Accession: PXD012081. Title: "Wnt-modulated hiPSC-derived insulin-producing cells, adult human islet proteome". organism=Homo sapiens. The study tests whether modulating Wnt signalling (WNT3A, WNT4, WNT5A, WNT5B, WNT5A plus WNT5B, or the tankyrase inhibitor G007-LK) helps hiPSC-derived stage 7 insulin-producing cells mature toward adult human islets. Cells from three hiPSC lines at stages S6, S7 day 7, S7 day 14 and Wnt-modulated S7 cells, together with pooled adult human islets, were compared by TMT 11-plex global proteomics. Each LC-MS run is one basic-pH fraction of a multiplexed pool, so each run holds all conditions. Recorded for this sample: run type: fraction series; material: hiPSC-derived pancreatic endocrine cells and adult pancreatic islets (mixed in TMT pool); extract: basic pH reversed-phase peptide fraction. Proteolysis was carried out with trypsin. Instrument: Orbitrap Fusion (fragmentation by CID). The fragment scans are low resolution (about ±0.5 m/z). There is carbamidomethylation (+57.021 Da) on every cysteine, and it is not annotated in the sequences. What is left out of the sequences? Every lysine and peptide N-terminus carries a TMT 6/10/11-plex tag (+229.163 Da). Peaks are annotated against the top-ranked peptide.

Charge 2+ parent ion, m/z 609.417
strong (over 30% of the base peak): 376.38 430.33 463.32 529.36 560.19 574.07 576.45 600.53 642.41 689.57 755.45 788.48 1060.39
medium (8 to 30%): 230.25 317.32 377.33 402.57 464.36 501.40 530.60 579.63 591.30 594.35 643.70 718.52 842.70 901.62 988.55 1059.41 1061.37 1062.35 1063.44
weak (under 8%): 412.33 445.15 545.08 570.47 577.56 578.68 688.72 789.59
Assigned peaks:
y1+	376.38
y2+	463.32
y3+	576.45
y4+	689.57
y5+	788.48
y6+	901.62
b1+	317.32
b2+	430.33
b3+	529.36
b4+	642.41
b5+	755.45
b6+	842.70
y2-H2O+	445.15
b2-H2O+	412.33
a2+	402.57
a3+	501.40
precursor-H2O++	600.53
y1+ M+1	377.33
y2+ M+1	464.36
y3+ M+1	577.56
y5+ M+1	789.59
Proposed peptide: SLVLISK
Chance of being right: 35%
Not ruled out: SLVIISK (confidence 30%); SLVILSK (confidence 30%)
Measured neutral mass: 1216.819 Da